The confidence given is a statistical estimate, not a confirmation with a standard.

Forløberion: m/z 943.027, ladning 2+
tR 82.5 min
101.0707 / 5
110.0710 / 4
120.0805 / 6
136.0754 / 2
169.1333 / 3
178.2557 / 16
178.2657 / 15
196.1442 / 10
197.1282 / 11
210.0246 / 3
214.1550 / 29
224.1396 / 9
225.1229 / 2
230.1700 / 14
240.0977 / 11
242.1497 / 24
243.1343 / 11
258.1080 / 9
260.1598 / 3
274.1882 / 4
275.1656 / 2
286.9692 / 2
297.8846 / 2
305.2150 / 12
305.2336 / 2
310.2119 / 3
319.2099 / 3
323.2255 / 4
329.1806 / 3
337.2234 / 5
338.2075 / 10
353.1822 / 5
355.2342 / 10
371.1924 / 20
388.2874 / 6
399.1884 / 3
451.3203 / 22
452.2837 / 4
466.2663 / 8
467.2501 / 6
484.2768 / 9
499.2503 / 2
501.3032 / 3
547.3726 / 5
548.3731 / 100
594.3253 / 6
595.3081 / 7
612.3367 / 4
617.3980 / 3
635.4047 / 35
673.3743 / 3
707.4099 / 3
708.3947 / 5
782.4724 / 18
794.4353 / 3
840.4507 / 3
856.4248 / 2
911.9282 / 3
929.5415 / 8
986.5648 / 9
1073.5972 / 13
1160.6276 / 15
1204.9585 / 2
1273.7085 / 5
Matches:
- QIIEQLSSGFFSPK[TMTpro] - 99%
Modified residues: a TMTpro tag on K14
Bonds covered: 12 of 13
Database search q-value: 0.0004
Identified fragments: 451.32 (y(1)) | 548.37 (y(2)) | 635.40 (y(3)) | 782.47 (y(4)) | 929.54 (y(5)) | 986.56 (y(6)) | 1073.60 (y(7)) | 1160.63 (y(8)) | 1273.71 (y(9)) | 242.15 (b(2)) | 355.23 (b(3)) | 484.28 (b(4)) | 612.34 (b(5)) | 617.40 (y(3)-H2O) | 224.14 (b(2)-H2O) | 225.12 (b(2)-NH3) | 337.22 (b(3)-H2O) | 338.21 (b(3)-NH3) | 466.27 (b(4)-H2O) | 467.25 (b(4)-NH3) | 594.33 (b(5)-H2O) | 595.31 (b(5)-NH3) | 707.41 (b(6)-H2O) | 708.39 (b(6)-NH3) | 794.44 (b(7)-H2O) | 101.07 (a(1)) | 214.16 (a(2)) | 240.10 (int EQ-H2O) | 243.13 (int IE) | 258.11 (int EQ) | 329.18 (int QLS) | 353.18 (int IEQ-H2O) | 371.19 (int IEQ) | 120.08 (immonium F) | 305.22 (whole tag)

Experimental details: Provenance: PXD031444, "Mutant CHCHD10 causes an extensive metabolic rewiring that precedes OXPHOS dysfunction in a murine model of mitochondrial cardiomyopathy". Source organism: Mus musculus. Sample details: material: heart. Digestion enzyme: trypsin. Tandem mass spectra were obtained on Orbitrap Fusion Lumos by means of HCD fragmentation.